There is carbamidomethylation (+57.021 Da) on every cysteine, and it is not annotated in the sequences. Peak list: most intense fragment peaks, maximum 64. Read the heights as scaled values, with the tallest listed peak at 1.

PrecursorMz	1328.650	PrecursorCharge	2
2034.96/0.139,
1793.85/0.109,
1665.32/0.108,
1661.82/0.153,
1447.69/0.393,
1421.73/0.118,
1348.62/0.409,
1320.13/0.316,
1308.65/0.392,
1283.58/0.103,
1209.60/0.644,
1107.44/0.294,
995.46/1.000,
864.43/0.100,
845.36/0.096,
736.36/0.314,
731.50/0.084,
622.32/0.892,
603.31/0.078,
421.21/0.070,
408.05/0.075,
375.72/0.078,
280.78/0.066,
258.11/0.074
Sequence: AGELTEEDFDKIVTIMQNPSQYK
Confidence in the match: 0.90
Modifications: none
Elemental formula: C116H182N28O41S
Theoretical neutral mass: 2655.2738 Da
Share of listed intensity explained: 89%
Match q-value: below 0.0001
Taxon: Caenorhabditis elegans
Residues the ladder does not order: A1-E3, L4-D8, F9-D10, T14-I15, P19-K23
Ions assigned:
622.32: y5
736.36: y6
864.43: y7
995.46: y8
1209.60: y10
1308.65: y11
1421.73: y12
258.11: b3
845.36: b8
1107.44: b10
1348.62: b12
1447.69: b13
1661.82: b15
2034.96: b18
421.21: y3-NH3
1320.13: prec-NH3²⁺

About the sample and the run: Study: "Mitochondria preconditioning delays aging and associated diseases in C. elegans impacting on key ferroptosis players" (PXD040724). Taxon: Caenorhabditis elegans. Sample details: material: whole worms; extract: tryptic digest of worm lysate. Proteins were proteolysed with trypsin. Instrument used: Q Exactive.